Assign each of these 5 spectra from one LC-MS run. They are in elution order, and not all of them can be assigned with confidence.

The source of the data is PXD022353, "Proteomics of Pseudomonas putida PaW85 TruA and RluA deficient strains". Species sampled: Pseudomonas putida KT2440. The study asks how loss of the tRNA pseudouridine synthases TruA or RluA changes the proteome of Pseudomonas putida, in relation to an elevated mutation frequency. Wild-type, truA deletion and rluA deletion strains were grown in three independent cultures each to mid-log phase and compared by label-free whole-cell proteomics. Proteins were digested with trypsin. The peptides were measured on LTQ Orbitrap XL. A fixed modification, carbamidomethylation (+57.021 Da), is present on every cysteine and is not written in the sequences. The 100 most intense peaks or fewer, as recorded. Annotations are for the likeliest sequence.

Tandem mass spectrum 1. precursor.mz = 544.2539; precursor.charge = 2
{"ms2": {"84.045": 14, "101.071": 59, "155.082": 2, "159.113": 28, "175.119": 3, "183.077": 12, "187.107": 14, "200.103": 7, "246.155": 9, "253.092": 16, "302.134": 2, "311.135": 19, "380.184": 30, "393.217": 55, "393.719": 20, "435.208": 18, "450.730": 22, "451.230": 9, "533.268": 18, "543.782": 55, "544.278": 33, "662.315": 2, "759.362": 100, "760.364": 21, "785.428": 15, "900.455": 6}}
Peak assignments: y(1) 175.12, y(2) 246.16, y(5) 533.27, y(6) 662.32, y(7) 759.36, y(7)²⁺ 380.18, y(8)-H2O²⁺ 435.21, b(2)-H2O 183.08, b(3)-H2O 311.14, int. AQ 200.10, int. TEA 302.13, immonium E-H2O 84.05, immonium Q 101.07, y(7) M+1 760.36
Ranked matches:
1. EAQPEGTEAR, probability 90%
2. EAQPEGAETR, probability 5%
Matched intensity: 53%
Cleavages seen: 5 of 9
From protein: Ribosomal RNA large subunit methyltransferase K/L (rlmL, Q88L39)
Location: 398-407
Order taken from the database: E1-Q3, G6-E8

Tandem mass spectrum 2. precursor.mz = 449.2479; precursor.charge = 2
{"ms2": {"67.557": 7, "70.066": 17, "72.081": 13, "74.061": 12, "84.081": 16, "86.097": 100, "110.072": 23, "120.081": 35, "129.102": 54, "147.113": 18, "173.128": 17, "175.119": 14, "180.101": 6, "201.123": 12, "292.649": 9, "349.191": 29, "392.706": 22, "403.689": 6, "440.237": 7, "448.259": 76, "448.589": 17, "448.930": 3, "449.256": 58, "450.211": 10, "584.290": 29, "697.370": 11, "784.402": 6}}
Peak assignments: y(1) 175.12, y(4) 440.24, y(6) 584.29, y(6)²⁺ 292.65, y(7) 697.37, y(7)²⁺ 349.19, y(8) 784.40, y(8)²⁺ 392.71, b(2) 201.12, a(2) 173.13, immonium L/I 86.10, immonium H 110.07
Ranked matches:
1. LSLGSHGAR, probability 90%
Matched intensity: 45%
Cleavages seen: 5 of 8
From protein: Transporter, NCS1 nucleoside transporter family (PP_4921, Q88DA6)
Location: 89-97
Order taken from the database: G4-S5, H6-A8

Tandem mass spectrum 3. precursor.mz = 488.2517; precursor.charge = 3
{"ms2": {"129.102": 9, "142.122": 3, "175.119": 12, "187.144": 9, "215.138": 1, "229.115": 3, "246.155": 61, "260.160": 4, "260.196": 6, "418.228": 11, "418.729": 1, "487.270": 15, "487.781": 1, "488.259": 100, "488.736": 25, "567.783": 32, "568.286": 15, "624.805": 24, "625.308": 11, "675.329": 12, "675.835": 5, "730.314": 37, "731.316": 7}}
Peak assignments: y(1) 175.12, y(6)²⁺ 418.23, y(9)²⁺ 567.78, y(10)²⁺ 624.81, y(11)²⁺ 675.33, b(2) 215.14, a(2) 187.14, y(6)²⁺ M+1 418.73, y(9)²⁺ M+1 568.29, y(10)²⁺ M+1 625.31, y(11)²⁺ M+1 675.84
Ranked matches:
1. LTNPSDQNYVRR, probability 90%
Matched intensity: 33%
Cleavages seen: 5 of 11
From protein: Helicase HerA central domain-containing protein (PP_4448, Q88EL4)
Location: 504-515
Order taken from the database: P4-D6, Q7-R11

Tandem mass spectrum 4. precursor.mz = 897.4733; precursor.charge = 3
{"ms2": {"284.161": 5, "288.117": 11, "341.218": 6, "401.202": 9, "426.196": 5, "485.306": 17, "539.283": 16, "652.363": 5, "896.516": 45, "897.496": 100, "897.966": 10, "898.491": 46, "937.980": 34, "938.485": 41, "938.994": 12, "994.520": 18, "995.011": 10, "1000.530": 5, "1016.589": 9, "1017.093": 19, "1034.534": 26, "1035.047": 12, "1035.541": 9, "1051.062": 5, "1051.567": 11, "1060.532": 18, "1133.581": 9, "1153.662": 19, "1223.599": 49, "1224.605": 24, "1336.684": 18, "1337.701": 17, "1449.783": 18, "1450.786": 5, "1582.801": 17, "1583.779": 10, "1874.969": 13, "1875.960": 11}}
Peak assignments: y(9) 1060.53, y(10) 1223.60, y(11) 1336.68, y(12) 1449.78, y(16) 1874.97, y(16)²⁺ 937.98, y(17)²⁺ 994.52, y(18)²⁺ 1051.06, b(3)-H2O 284.16, int. GET 288.12, int. TIGE 401.20, int. PDNV 426.20, int. PDNVL 539.28, int. PDNVLI 652.36, y(16)²⁺ M+1 938.49, y(16)²⁺ M+2 938.99, y(18)²⁺ M+1 1051.57, y(10) M+1 1224.61, y(12) M+1 1450.79, y(16) M+1 1875.96
Ranked matches:
1. STIGETLLPDNVLIYYSGHNEIIK isolated at M+1, probability 90%
Matched intensity: 46%
Cleavages seen: 7 of 23
Order taken from the database: S1-T6, P9-V12, Y16-K24

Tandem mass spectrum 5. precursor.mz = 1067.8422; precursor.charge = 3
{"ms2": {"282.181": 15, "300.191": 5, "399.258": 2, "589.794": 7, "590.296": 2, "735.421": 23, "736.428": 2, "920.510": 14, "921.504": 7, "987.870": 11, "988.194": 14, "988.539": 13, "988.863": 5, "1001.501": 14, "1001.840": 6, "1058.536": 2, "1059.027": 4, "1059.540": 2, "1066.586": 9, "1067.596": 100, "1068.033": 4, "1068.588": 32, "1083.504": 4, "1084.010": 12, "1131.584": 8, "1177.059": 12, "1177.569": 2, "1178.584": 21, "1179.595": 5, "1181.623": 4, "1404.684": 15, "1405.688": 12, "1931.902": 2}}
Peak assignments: -
Ranked matches: no confident match